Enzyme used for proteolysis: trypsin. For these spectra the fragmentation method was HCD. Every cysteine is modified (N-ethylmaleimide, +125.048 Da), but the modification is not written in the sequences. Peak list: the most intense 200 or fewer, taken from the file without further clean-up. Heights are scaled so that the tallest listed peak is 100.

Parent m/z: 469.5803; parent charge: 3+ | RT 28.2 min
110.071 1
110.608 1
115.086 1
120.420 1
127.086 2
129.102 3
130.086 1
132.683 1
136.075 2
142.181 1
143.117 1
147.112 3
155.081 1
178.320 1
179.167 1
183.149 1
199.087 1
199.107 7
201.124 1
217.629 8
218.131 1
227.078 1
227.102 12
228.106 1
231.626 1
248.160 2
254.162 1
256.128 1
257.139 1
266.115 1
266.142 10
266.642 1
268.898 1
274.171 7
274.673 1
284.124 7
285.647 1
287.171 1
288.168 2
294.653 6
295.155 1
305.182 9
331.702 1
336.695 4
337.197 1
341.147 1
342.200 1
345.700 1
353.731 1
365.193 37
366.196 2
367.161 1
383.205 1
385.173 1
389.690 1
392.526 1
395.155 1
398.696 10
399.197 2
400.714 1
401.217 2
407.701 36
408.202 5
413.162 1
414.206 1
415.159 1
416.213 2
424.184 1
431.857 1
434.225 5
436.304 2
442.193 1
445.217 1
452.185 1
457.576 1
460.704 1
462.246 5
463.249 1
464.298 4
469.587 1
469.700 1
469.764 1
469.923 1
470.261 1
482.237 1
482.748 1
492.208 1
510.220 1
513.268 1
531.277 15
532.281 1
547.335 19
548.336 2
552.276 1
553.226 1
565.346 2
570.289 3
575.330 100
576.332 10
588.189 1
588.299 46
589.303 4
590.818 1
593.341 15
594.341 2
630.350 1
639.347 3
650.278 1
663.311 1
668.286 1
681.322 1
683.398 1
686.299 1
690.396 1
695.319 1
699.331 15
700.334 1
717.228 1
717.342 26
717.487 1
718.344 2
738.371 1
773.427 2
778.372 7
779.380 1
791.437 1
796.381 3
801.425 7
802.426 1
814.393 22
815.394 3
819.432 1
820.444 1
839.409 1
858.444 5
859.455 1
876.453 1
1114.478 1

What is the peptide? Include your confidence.
EPRPLPEGPEGTK (confidence 0.99)

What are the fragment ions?
y1 147.112; y2 248.160; y3 305.182; y4 434.225; y5 531.277; y5(2+) 266.142; y6 588.299; y6(2+) 294.653; y7 717.342; y8 814.393; y8(2+) 407.701; y11(2+) 590.818; y12(2+) 639.347; b2 227.102; b3 383.205; b5 593.341; b6 690.396; b6(2+) 345.700; b7 819.432; b8 876.453; y1-H2O 129.102; y1-NH3 130.086; y3-H2O 287.171; y4-H2O 416.213; y5-H2O 513.268; y5-H2O(2+) 257.139; y6-H2O 570.289; y6-H2O(2+) 285.647; y7-H2O 699.331; y8-H2O 796.381; y8-H2O(2+) 398.696; b3-H2O 365.193; b4-H2O 462.246; b4-H2O(2+) 231.626; b5-H2O 575.330; b5-H2O(2+) 288.168; b6-H2O(2+) 336.695; b7-H2O 801.425; b7-H2O(2+) 401.217; b8-H2O 858.444; a2 199.107; a5 565.346; a7 791.437; internal GP-CO 127.086; internal GP 155.081; internal PR 254.162; internal PEG-H2O 266.115; internal PEG 284.124; internal GPEG 341.147; internal PEGT 385.173; internal PRPL 464.298; internal PEGPE 510.220; b2 M+1 228.106; y5(2+) M+1 266.642; y6(2+) M+1 295.155; b6-H2O(2+) M+1 337.197; b3-H2O M+1 366.196; y8-H2O(2+) M+1 399.197; y8(2+) M+1 408.202; b4-H2O M+1 463.249; y5 M+1 532.281; b5-H2O M+1 576.332; y6 M+1 589.303; b5 M+1 594.341; y7-H2O M+1 700.334; y7 M+1 718.344; b7-H2O M+1 802.426; y8 M+1 815.394; b8-H2O M+1 859.455

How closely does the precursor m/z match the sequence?
The deviation from the calculated m/z of 469.5807 is -0.8 ppm.

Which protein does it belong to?
BY PROTMAP: gi|472587970|gb|EMS25466.1| a-pheromone processing metallopeptidase ste23 [Rhodosporidium toruloides NP11] gi|647401526|emb|CDR47827.1| RHTO0S15e02498g1_1 [Rhodosporidium toruloides] (FGENESH: predicted gene_7.431, A0A0K3CI54, Rhodotorula toruloides), residues 1023 to 1035 (shared; other genes: 1).

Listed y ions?
y1, y2, y3, y4, y5, y6, y7, y8, y11 and y12.

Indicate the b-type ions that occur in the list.
b2, b3, b5, b6, b7 and b8.